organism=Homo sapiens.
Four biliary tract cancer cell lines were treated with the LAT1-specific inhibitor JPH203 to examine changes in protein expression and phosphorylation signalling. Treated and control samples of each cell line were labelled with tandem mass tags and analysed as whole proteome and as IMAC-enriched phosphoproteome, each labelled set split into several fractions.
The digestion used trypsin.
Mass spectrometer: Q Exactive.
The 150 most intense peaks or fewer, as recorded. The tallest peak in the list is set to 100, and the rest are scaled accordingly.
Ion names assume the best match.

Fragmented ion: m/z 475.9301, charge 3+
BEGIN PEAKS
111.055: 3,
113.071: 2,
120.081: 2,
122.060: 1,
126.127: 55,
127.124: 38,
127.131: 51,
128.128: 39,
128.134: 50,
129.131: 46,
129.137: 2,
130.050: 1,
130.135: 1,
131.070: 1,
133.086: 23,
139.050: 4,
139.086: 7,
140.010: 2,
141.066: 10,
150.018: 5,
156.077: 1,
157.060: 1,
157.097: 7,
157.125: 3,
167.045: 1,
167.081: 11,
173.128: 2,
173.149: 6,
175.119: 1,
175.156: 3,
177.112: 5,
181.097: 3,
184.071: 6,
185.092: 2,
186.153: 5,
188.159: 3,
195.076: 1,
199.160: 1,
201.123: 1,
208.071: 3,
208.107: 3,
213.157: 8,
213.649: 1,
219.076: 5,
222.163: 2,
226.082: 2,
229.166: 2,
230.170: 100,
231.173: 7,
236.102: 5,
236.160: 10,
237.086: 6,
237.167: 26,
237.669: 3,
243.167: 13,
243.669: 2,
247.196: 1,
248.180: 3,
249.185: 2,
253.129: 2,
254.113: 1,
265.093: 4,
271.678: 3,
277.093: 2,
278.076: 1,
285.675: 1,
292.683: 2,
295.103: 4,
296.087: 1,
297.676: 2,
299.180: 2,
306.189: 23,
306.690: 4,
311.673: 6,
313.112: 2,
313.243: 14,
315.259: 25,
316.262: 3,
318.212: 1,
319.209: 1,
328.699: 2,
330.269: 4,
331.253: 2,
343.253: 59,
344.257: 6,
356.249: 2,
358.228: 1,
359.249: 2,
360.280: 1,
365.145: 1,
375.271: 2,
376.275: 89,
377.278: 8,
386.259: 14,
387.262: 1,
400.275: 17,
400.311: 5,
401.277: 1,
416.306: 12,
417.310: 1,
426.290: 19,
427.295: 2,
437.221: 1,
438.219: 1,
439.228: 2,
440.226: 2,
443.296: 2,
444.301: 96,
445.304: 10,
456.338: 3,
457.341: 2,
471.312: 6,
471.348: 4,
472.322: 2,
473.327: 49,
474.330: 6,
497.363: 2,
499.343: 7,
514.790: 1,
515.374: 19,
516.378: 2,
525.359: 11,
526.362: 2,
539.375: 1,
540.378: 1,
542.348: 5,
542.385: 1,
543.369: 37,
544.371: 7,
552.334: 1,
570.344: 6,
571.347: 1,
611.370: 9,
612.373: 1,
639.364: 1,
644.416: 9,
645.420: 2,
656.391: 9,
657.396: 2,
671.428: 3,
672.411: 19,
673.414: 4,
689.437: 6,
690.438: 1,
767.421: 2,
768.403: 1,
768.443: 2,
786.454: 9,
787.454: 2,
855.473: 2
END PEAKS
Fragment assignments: 376.275 y1 +K(tmt), 473.327 y2 +P, 237.167 y2++, 343.253 b1 +(tmt)-L, 444.301 b2 +T, 543.369 b3 +V, 672.411 b4 +E, 786.454 b5 +N, 359.249 y1-NH3, 542.348 y3-H3PO4, 271.678 y3-H3PO4++, 656.391 y4-H3PO4, 328.699 y4-H3PO4++, 426.290 b2-H2O, 525.359 b3-H2O, 768.443 b5-H2O, 855.473 b6-H3PO4, 315.259 a1, 416.306 a2, 515.374 a3, 644.416 a4, 173.128 int. TV-CO, 201.123 int. TV, 230.170 tag ion, 126.127 reporter ion, 127.124 reporter ion, 127.131 reporter ion, 128.128 reporter ion, 128.134 reporter ion, 129.131 reporter ion, 129.137 reporter ion, 130.135 reporter ion, 231.173 tag ion isotope, 237.669 y2++ isotope, 316.262 a1 isotope, 344.257 b1 isotope, 377.278 y1 isotope, 417.310 a2 isotope, 427.295 b2-H2O isotope, 445.304 b2 isotope, 474.330 y2 isotope, 516.378 a3 isotope, 526.362 b3-H2O isotope, 544.371 b3 isotope, 645.420 a4 isotope, 657.396 y4-H3PO4 isotope, 673.414 b4 isotope, 787.454 b5 isotope
Proposed sequence: (tmt)-LTVENS(ph)PK(tmt)
Certainty: 0.99
Modified residues: a TMT 6/10/11-plex tag on the N-terminus, phosphorylation on S6 and a TMT 6/10/11-plex tag on K8 | Chemical formula: C54[13C]8H107N12[15N]2O21P | Monoisotopic mass: 1424.7682 Da | Matched intensity: 71% | Neutral mass: 1424.768 Da